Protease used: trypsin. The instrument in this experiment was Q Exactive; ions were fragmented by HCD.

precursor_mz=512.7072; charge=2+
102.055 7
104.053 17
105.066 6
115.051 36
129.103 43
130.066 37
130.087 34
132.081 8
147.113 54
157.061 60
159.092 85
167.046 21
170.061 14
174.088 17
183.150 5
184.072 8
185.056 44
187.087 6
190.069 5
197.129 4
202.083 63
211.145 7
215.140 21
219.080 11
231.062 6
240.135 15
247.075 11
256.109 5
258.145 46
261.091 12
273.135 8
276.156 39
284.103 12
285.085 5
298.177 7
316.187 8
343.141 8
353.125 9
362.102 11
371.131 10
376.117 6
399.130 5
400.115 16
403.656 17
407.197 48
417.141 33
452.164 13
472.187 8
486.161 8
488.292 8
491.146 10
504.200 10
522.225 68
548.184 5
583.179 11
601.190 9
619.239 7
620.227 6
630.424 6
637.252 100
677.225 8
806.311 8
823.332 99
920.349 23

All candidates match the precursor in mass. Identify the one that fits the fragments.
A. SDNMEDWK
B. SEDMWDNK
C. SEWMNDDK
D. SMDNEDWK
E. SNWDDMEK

E

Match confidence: 99%
Fragment assignments: 102.06 (imm. E), 104.05 (imm. M), 129.10 (y1-H2O), 130.09 (y1-NH3), 147.11 (y1), 159.09 (imm. W), 174.09 (a2), 184.07 (b2-H2O), 185.06 (b2-NH3), 202.08 (b2), 219.08 (internal DM-CO), 231.06 (internal DD), 247.08 (internal DM), 258.15 (y2-H2O), 261.09 (internal ME), 276.16 (y2), 362.10 (internal DDM), 376.12 (internal DME), 403.66 (y6-NH3++), 407.20 (y3), 417.14 (internal WDD), 486.16 (b4-NH3), 491.15 (internal DDME), 522.23 (y4), 548.18 (internal WDDM), 601.19 (b5-NH3), 619.24 (y5-H2O), 620.23 (y5-NH3), 637.25 (y5), 806.31 (y6-NH3), 823.33 (y6), 920.35 (y7-NH3)